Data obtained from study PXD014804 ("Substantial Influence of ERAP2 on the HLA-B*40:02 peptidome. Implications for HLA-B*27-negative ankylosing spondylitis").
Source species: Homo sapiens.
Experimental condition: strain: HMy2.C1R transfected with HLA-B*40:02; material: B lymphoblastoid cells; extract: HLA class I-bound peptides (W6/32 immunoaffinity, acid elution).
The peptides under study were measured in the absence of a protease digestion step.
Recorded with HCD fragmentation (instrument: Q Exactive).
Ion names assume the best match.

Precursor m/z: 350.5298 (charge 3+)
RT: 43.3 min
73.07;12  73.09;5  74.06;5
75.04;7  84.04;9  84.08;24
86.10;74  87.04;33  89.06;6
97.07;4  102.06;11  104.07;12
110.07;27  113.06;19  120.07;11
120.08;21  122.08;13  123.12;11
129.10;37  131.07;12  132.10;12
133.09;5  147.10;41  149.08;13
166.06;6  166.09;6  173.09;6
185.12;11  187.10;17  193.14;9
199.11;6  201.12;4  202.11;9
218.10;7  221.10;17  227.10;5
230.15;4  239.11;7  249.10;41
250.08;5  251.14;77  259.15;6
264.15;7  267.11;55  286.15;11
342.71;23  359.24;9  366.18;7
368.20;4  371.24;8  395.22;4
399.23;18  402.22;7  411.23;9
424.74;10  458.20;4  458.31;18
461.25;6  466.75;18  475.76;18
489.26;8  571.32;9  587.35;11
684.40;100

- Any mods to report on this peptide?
  Modifications to report: none.

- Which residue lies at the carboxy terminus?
  Leucine or isoleucine, L/I.

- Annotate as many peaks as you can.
  - 132.10: y1+
- 359.24: y3+
- 458.31: y4+
- 587.35: y5+
- 684.40: y6+
- 342.71: y6++
- 411.23: y7++
- 475.76: y8++
- 366.18: b3+
- 466.75: y8-H2O++
- 201.12: a2+
- 84.04: E-H2O immonium
- 86.10: L/I immonium
- 102.06: E immonium
- 110.07: H immonium

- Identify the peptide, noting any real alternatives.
  VEHPEVARL, firm